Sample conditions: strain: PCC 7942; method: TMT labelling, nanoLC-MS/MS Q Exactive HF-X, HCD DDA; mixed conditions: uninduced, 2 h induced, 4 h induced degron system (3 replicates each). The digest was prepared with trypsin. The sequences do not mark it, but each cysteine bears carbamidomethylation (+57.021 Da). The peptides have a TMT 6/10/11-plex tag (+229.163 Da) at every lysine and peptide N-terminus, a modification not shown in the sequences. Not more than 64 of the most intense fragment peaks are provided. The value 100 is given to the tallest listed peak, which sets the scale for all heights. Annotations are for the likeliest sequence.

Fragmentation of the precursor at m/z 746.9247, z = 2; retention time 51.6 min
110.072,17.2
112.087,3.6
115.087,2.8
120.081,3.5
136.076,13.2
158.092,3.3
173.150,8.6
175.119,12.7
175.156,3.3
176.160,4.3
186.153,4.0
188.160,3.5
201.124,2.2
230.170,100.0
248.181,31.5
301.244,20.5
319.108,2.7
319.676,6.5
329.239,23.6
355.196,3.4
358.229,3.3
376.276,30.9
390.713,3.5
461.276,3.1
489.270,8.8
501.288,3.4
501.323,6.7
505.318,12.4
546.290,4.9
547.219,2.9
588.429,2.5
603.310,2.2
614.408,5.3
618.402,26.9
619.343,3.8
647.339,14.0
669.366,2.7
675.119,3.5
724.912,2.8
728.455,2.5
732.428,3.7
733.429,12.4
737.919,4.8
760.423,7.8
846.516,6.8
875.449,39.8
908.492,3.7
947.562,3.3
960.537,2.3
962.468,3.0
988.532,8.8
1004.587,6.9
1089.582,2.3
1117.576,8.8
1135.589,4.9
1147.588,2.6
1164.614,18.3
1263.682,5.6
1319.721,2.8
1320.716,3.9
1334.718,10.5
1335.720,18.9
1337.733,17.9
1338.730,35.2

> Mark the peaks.
230.170 = cleaved tag; 301.244 = a1; 319.108 = internal CGT; 329.239 = b1; 376.276 = y1; 461.276 = a2; 489.270 = b2; 505.318 = y2; 546.290 = b3; 618.402 = y3; 619.343 = a4; 647.339 = b4; 732.428 = a5; 733.429 = y4; 737.919 = prec-H2O++; 760.423 = b5; 846.516 = y5; 875.449 = b6; 947.562 = y6; 960.537 = a7; 988.532 = b7; 1004.587 = y7; 1089.582 = a8; 1117.576 = b8; 1147.588 = y8-NH3; 1164.614 = y8

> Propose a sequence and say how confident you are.
1) VCGTIDIEK [confident]

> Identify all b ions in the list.
b1, b2, b3, b4, b5, b6, b7 and b8.

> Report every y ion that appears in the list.
y1, y2, y3, y4, y5, y6, y7 and y8.

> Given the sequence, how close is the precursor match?
Calculated m/z: 746.9259; error: -1.6 ppm.